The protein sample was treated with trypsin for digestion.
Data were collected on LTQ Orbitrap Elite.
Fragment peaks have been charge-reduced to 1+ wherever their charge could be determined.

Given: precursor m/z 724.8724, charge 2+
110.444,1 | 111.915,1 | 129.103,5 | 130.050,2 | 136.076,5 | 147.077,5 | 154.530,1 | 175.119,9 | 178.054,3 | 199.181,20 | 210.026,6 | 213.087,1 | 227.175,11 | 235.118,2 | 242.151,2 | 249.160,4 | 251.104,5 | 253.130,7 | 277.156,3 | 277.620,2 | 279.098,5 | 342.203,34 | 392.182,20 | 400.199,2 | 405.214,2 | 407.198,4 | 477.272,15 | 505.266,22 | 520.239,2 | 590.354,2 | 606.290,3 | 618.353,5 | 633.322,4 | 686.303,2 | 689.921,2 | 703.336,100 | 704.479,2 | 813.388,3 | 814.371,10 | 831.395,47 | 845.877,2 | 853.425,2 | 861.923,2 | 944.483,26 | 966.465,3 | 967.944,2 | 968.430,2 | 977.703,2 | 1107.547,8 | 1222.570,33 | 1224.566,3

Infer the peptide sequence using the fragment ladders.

Precursor m/z 724.8724 at 2+ works out to 1447.730 Da neutral mass.

We read the y series from the C-terminus, starting from water plus a proton (19.018):
y1 175.119: +156.101 = R
y? 606.290: +431.171 = a gap of unknown composition
y? 703.336: +97.046 = P
y? 831.395: +128.059 = Q
y? 944.483: +113.088 = L/I
y? 1107.547: +163.064 = Y
y? 1222.570: +115.023 = D
Interval from the last y ion to the full peptide (MH+): 226.17 = a gap consistent with L/I + L/I

The b-ion series, read from the N-terminus, with a start of 1.007 (one proton):
b2 227.175: +226.168 = a gap consistent with L/I + L/I
b3 342.203: +115.028 = D
b4 505.266: +163.063 = Y
b5 618.353: +113.087 = L/I

Sequence with mass gaps: {226.168}DYLQP{431.171}R. I and L are not distinguished.

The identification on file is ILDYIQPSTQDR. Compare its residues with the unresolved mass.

The gap of 226.168 is IL, calculated 226.168.
The gap of 431.171 is STQD, calculated 431.165.
Total: 1447.731 Da calculated, 1447.730 Da from the precursor.

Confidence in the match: very strong, 99%
Peak labels:
703.336 → y6+
831.395 → y7+
342.203 → b3+
1222.570 → y10+
944.483 → y8+
505.266 → b4+
199.181 → a2+
392.182 → int(LDY)
477.272 → a4+
227.175 → b2+
814.371 → y7-NH3+
175.119 → y1+
1107.547 → y9+
251.104 → int(DY-CO)
279.098 → int(DY)
136.076 → Y immonium
618.353 → b5+
407.198 → y7-H2O++
249.160 → int(YI-CO)
606.290 → y5+
813.388 → y7-H2O+
277.156 → int(YI)
405.214 → int(YIQ)
590.354 → a5+
242.151 → int(IQ)
686.303 → y6-NH3+
520.239 → int(DYIQ)
400.199 → y3-H2O+